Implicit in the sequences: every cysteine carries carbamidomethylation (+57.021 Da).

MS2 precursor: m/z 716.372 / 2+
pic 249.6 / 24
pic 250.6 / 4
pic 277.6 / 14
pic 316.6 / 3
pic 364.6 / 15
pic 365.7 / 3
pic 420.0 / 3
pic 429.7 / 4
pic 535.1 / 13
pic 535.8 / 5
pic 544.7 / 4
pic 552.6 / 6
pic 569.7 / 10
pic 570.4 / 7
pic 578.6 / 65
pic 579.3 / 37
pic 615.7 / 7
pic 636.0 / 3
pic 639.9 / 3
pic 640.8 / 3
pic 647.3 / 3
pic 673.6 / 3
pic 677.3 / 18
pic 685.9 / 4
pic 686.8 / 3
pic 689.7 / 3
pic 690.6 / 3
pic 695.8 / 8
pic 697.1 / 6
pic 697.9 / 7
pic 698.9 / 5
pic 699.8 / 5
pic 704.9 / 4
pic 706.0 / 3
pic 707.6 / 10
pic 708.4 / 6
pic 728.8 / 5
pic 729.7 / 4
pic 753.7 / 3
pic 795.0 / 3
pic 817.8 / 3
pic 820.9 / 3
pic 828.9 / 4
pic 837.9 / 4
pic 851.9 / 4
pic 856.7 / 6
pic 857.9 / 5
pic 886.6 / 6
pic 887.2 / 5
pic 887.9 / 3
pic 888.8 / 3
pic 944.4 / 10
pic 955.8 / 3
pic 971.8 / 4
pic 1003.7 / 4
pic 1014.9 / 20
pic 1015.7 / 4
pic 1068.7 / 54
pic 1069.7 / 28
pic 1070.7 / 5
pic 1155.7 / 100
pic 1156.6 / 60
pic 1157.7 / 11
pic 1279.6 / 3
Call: YISPDQLADLYK[Label:13C(6)] 99%
Modified residues: a heavy SILAC label on K12
Molecular formula: C60[13C]6H100N14O21
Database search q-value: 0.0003
Source protein: Alpha-enolase (ENO1, P06733)
Residues: 270-281
Observed mass: 1430.729 Da
Residues the ladder does not order: Y1-I2, Y11-K12
Fragment assignments:
ion	m/z
a_2	249.6
b_2	277.6
y_2	316.6
b_3	364.6
b_3+i	365.7
y_9²⁺	535.1
y_4	544.7
y_10-H2O²⁺	569.7
y_10²⁺	578.6
y_5	615.7
precursor-H2O²⁺	707.6
y_6	728.8
b_7	817.8
y_7	856.7
b_8	888.8
y_8	971.8
b_9	1003.7
y_9	1068.7
y_9+i	1069.7
y_10	1155.7
y_10+i	1156.6

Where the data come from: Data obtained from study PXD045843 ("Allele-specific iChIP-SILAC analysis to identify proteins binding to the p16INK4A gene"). The sample originates from Homo sapiens. The sample: strain: HCT116; material: cells; treatment: anti-FLAG immunoprecipitation (iChIP of p16INK4A locus). Proteins were proteolysed with trypsin. Fragmentation was carried out by CID, with LTQ Orbitrap Velos as the instrument. Fragment m/z values are accurate only to about 0.5.